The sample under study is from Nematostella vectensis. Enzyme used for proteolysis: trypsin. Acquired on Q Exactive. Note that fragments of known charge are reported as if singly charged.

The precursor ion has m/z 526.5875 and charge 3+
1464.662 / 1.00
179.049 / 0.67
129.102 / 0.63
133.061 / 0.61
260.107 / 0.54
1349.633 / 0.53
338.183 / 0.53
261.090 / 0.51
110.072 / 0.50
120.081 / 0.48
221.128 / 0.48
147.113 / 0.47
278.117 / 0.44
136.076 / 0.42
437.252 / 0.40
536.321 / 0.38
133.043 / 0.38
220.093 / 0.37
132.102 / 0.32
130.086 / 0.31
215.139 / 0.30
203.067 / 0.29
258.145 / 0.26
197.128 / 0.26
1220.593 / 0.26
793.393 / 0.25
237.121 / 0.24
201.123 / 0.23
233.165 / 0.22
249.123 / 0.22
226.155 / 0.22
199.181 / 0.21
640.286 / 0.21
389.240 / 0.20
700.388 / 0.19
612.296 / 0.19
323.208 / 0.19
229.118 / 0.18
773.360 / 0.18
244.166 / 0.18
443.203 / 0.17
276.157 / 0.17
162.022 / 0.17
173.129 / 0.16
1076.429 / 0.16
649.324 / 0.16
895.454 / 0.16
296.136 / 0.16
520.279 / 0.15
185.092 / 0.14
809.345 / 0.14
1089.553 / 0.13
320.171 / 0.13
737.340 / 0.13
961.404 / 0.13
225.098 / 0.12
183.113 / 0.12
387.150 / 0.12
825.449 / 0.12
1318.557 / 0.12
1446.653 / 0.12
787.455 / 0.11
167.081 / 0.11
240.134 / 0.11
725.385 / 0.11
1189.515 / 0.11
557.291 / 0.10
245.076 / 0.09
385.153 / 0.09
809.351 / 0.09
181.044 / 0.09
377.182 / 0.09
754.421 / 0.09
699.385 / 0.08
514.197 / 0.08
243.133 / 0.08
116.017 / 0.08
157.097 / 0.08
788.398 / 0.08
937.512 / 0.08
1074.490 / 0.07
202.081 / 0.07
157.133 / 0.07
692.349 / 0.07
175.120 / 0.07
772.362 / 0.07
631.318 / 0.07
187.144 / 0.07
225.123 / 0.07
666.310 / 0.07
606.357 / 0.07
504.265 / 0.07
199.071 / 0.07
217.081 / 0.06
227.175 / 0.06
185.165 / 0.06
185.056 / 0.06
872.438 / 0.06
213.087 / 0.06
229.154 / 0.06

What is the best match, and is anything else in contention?
IDEMSNRIDDLEK (99%)

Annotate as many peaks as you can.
{"y1-H2O": 129.102, "y1-NH3": 130.086, "y1": 147.113, "a2": 201.123, "b2": 229.118, "y2-H2O": 258.145, "y2": 276.157, "y3": 389.240, "y4": 504.265, "y11-H2O 2+": 666.310, "b9": 1074.490, "y9": 1089.553, "b10": 1189.515, "y10": 1220.593, "y11": 1349.633, "y12-H2O": 1446.653, "y12": 1464.662}

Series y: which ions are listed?
y1, y2, y3, y4, y9, y10, y11 and y12.

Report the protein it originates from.
Heat shock factor-binding protein 1 (NEMVEDRAFT_v1g237320, A7SJY7), residues 46 to 58.

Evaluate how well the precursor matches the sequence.
Calculated m/z 526.5874 implies an error of +0.2 ppm.